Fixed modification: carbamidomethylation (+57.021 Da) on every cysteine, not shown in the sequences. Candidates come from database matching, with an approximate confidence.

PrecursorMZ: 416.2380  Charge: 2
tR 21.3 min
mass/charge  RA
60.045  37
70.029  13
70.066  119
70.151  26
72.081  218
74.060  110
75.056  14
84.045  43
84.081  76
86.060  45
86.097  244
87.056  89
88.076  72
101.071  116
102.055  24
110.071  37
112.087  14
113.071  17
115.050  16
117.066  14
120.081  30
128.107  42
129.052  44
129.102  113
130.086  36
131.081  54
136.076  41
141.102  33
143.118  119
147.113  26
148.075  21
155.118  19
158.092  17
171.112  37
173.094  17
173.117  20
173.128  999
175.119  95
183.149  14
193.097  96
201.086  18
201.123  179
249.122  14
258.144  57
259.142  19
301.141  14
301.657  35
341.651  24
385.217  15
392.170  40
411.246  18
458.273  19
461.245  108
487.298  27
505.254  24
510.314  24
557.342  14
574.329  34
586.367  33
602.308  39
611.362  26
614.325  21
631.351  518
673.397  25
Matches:
#1 TVGLGQTR (probable, 95%)
Calculated monoisotopic mass: 830.4610 Da | Precursor mass error: +0.5 ppm | Share of listed intensity explained: 65% | Measured neutral mass: 830.461 Da | Stretches of unproven order: T1-V2, G5-T7
Peak labels: a2 = 173.13, y6 = 631.35, imm(L/I) = 86.10, imm(V) = 72.08, b2 = 201.12, int GL-CO = 143.12, imm(Q) = 101.07, a1 = 74.06, y4 = 461.25, y1 = 175.12, b3 = 258.14, imm(Q-NH3) = 84.05, int GL = 171.11, y5 = 574.33, y6-NH3 = 614.33, y2-NH3 = 259.14, y1-NH3 = 158.09, imm(R-NH3) = 112.09

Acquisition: Experimental condition: material: liver. Protein digestion was performed with trypsin. The spectra were recorded with HCD fragmentation.